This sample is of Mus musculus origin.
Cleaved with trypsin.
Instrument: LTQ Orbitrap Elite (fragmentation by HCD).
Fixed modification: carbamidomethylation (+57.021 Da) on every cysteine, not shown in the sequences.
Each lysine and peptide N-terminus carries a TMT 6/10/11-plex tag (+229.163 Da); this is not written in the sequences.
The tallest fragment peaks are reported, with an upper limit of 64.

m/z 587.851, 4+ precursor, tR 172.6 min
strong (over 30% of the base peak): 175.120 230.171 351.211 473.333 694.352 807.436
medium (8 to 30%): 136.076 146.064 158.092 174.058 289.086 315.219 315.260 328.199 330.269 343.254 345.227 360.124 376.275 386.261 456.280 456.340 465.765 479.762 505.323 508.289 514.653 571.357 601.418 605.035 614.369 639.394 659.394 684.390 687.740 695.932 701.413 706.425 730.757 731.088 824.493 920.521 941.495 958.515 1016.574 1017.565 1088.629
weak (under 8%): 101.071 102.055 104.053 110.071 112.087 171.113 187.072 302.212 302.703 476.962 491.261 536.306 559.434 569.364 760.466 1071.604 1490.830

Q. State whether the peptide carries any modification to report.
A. No modifications to list.

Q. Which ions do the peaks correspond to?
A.
175.120 → y1
345.227 → y3
508.289 → y4
694.352 → y6
807.436 → y7
920.521 → y8
639.394 → y9++
695.932 → y10++
760.466 → y11++
824.493 → y12++
701.413 → b4
351.211 → b4++
958.515 → b6
479.762 → b6++
1071.604 → b7
536.306 → b7++
476.962 → b8+++
514.653 → b9+++
571.357 → b11+++
614.369 → b12+++
687.740 → b14+++
158.092 → y1-NH3
328.199 → y3-NH3
491.261 → y4-NH3
456.280 → b2-NH3
569.364 → b3-NH3
684.390 → b4-NH3
941.495 → b6-NH3
706.425 → b8-NH3++
171.113 → int(IG)
187.072 → int(GE)
101.071 → immonium Q
102.055 → immonium E
112.087 → immonium R-NH3
136.076 → immonium Y
230.171 → intact tag

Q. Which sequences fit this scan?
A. SRLDQELKLIGEYGLR, very strong

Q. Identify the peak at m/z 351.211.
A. At m/z 351.211: b4++, corresponding to the first 4 residues (SRLD), charge 2+.